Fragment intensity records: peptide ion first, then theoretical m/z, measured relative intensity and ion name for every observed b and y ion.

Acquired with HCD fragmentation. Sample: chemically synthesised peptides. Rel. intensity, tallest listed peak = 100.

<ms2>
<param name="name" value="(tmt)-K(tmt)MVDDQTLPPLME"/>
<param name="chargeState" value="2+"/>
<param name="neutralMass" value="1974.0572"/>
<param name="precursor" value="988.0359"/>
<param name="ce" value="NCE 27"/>
<mz>1389.781 1276.697 1175.649 1047.591 932.564 914.509 848.989 817.537 792.447 743.921 699.375 695.394 638.852 588.328 587.428 586.291 489.238 279.101</mz>
<ab>39 9 2 6 4 10 9 2 2 15 2 35 12 2 2 100 4 2</ab>
<ann>"b8+" "b7+" "b6+" "b5+" "b4+" "b12++" "b11++" "b3+" "b10++" "b9++" "y6+" "b8++" "b7++" "b6++" "b1+" "y5+" "y4+" "y2+"</ann>
</ms2>

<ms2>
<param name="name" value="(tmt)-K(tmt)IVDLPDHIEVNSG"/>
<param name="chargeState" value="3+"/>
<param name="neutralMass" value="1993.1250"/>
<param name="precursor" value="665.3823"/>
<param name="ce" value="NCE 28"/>
<mz>859.516 809.982 745.461 688.919 620.389 514.349 505.225 457.807 400.294 376.183 350.760 294.218 277.114 163.071</mz>
<ab>11 30 30 100 96 19 7 59 11 11 7 4 19 7</ab>
<ann>"b11++" "b10++" "b9++" "b8++" "b7++" "b5++" "y5+" "b4++" "b3++" "y4+" "b2++" "b1++" "y3+" "y2+"</ann>
</ms2>

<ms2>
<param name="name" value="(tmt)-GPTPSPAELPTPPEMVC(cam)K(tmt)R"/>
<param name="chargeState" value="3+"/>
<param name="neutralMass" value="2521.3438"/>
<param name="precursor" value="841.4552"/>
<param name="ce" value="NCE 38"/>
<mz>1443.765 1346.712 1277.694 1245.665 1148.612 1079.593 966.509 927.494 922.516 837.467 791.476 778.928 722.386 692.407 673.860 669.377 623.336 582.345 574.810 532.377 526.283 485.292 461.762 287.192 175.119</mz>
<ab>20 6 6 31 19 26 69 4 10 26 4 9 23 5 5 59 100 3 15 3 4 37 8 10 17</ab>
<ann>"y10+" "y9+" "b11+" "y8+" "y7+" "b9+" "b8+" "y14++" "y5+" "b7+" "y4+" "y11++" "y10++" "y3+" "y9++" "b5+" "y8++" "b4+" "y7++" "y2+" "y6++" "b3+" "y5++" "b1+" "y1+"</ann>
</ms2>

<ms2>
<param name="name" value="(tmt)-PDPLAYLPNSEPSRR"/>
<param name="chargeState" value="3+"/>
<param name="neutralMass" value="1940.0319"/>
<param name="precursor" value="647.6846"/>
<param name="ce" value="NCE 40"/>
<mz>1297.699 1218.623 1055.559 999.571 942.475 886.487 845.422 750.402 731.379 723.424 652.387 645.333 644.347 609.815 539.303 528.283 515.305 471.741 442.250 423.215 418.252 366.193 331.220 322.677 258.156 175.119</mz>
<ab>2 2 4 9 25 45 6 28 6 100 41 3 4 1 24 4 20 28 93 3 3 6 3 1 16 70</ab>
<ann>"b10+" "y10+" "y9+" "b7+" "y8+" "b6+" "y7+" "y13++" "y6+" "b5+" "b4+" "y11++" "y5+" "y10++" "b3+" "y9++" "y4+" "y8++" "b2+" "y7++" "y3+" "y6++" "y2+" "y5++" "y4++" "y1+"</ann>
</ms2>

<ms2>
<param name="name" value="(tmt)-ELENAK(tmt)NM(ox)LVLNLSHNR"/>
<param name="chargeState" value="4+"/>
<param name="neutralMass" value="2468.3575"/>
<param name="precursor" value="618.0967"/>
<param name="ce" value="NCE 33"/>
<mz>1065.616 952.532 922.521 865.500 853.464 842.480 808.958 786.419 759.424 740.380 715.382 704.391 702.881 629.364 626.337 601.339 572.342 513.253 476.770 472.297 427.236 426.221 370.694 359.213 313.672 289.162 257.130 213.614 175.119</mz>
<ab>9 30 5 7 100 2 25 8 51 80 24 7 86 97 33 28 74 58 1 35 8 20 5 12 3 10 4 5 15</ab>
<ann>"y9+" "y8+" "b12++" "b11++" "y7+" "y12++" "b10++" "b5+" "b9++" "y6+" "b4+" "y16+++" "b8++" "b7++" "y5+" "b3+" "b6++" "y4+" "y8++" "b2+" "y7++" "y3+" "y6++" "b1+" "y5++" "y2+" "y4++" "y3++" "y1+"</ann>
</ms2>

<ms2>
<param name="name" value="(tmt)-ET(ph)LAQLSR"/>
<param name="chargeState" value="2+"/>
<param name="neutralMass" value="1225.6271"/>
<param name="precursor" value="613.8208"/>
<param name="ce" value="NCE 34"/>
<mz>965.491 852.407 724.348 687.415 653.311 574.331 540.227 503.294 375.235 359.213 262.151 175.119</mz>
<ab>1 5 5 25 2 100 5 5 4 10 3 17</ab>
<ann>"b6+" "b5+" "b4+" "y6+" "b3+" "y5+" "b2+" "y4+" "y3+" "b1+" "y2+" "y1+"</ann>
</ms2>

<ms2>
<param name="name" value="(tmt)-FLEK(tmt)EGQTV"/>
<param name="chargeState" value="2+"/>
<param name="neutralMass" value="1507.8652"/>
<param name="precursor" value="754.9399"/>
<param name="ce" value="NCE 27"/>
<mz>1162.687 1132.641 1105.666 1019.557 976.623 890.514 696.400 645.877 619.365 581.847 553.337 490.323 488.815 377.239 347.193 219.134</mz>
<ab>2 16 2 11 2 16 100 96 21 13 52 17 16 30 1 4</ab>
<ann>"b6+" "y8+" "b5+" "y7+" "b4+" "y6+" "b8++" "b7++" "b3+" "b6++" "b5++" "b2+" "b4++" "b1+" "y3+" "y2+"</ann>
</ms2>